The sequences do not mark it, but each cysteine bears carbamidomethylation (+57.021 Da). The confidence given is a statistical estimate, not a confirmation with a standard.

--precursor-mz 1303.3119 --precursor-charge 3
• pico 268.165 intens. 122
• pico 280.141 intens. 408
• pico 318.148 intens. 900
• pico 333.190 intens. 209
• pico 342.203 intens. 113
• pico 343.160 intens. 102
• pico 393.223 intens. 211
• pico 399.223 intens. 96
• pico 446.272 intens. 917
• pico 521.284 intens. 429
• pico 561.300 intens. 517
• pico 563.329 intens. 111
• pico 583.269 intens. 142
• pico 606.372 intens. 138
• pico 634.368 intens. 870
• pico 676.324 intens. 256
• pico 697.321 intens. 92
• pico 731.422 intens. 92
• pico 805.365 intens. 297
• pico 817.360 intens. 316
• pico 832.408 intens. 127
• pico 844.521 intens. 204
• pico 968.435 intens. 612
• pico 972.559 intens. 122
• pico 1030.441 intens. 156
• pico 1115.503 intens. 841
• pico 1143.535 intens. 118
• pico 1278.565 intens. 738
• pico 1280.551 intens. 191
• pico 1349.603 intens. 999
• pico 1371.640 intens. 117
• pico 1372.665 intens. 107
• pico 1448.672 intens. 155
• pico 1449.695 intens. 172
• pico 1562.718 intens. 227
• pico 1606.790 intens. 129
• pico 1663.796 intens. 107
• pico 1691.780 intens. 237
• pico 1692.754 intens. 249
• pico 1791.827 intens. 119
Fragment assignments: 333.190 = y3; 446.272 = y4; 561.300 = y5; 676.324 = y6; 805.365 = y7; 968.435 = y8; 1115.503 = y9; 1278.565 = y10; 1349.603 = y11; 1448.672 = y12; 1562.718 = y13; 280.141 = b3; 393.223 = b4; 521.284 = b5; 634.368 = b6; 731.422 = b7; 972.559 = b10; 1606.790 = b15; 1663.796 = b16; 832.408 = b16++; 606.372 = a6; 268.165 = int. PIG; 342.203 = int. IID; 343.160 = int. VEN; 399.223 = int. GIID; 583.269 = int. PIGAED
Possible peptides: {"AHAIQLPIGAEDNFEGIIDLVENVAYFYEDDLGTR": "near certain, 99%"}
PTMs: none | Chemical formula: C176H263N43O58 | Error: +4.8 ppm | Cleavages seen: 19 of 34 | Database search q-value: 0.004 | Cleavage: one end was not made by the enzyme | Order not shown by the fragments: A1-A3, I8-A10, E11-E15, I17-E22, G33-R35

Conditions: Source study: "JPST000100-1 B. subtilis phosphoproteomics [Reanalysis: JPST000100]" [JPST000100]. Species: Bacillus subtilis. Sample details: extract: phosphopeptide enrichment. Proteins were subjected to digestion with trypsin. Instrument of acquisition: TripleTOF 5600.